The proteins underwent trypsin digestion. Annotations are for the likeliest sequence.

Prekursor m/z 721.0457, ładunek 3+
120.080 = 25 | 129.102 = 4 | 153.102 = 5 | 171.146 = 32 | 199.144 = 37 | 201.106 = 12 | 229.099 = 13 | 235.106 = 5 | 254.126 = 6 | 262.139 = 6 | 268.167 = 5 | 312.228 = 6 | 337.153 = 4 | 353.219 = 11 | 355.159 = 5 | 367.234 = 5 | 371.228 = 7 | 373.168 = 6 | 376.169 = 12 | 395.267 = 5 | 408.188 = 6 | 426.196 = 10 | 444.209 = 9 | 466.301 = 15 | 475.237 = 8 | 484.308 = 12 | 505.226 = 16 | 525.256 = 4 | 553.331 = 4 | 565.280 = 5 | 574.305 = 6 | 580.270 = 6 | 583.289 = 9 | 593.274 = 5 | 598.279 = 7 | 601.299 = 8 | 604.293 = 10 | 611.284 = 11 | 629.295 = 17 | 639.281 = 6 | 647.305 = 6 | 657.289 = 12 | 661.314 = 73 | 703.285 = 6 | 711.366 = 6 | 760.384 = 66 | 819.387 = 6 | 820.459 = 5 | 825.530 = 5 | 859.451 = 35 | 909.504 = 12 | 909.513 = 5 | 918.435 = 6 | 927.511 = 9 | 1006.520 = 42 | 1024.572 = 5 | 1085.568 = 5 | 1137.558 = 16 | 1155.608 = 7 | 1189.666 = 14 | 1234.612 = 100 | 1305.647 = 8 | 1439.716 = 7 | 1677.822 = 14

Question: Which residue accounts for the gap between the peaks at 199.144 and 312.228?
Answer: Delta = 113.084; match: leucine or isoleucine (L/I) (residue mass 113.084).

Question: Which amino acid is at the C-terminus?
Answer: Residue: lysine (K).

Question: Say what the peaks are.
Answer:
m/z 262.14: y2 +DK
m/z 505.23: y4 +NE
m/z 604.29: y5 +V
m/z 661.31: y6 +G
m/z 760.38: y7 +V
m/z 859.45: y8 +V
m/z 1006.52: y9 +F
m/z 1137.56: y10 +M
m/z 1234.61: y11 +P
m/z 1305.65: y12 +A
m/z 1677.82: y16
m/z 199.14: b2 +VV
m/z 312.23: b3 +I
m/z 484.31: b5 +TA
m/z 927.51: b10
m/z 1024.57: b11 +P
m/z 1155.61: b12 +M
m/z 129.10: y1-18
m/z 373.17: y3-18
m/z 395.27: b4-18
m/z 466.30: b5-18
m/z 909.50: b10-18
m/z 201.11: int(PM-28)
m/z 229.10: int(PM)
m/z 376.17: int(PMF)
m/z 444.21: int(PSSTA)
m/z 475.24: int(PMFV)
m/z 574.31: int(PMFVV)
m/z 120.08: imm. F

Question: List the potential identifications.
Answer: VVITAPSSTAPMFVVGVNEDK
Posterior probability: 99%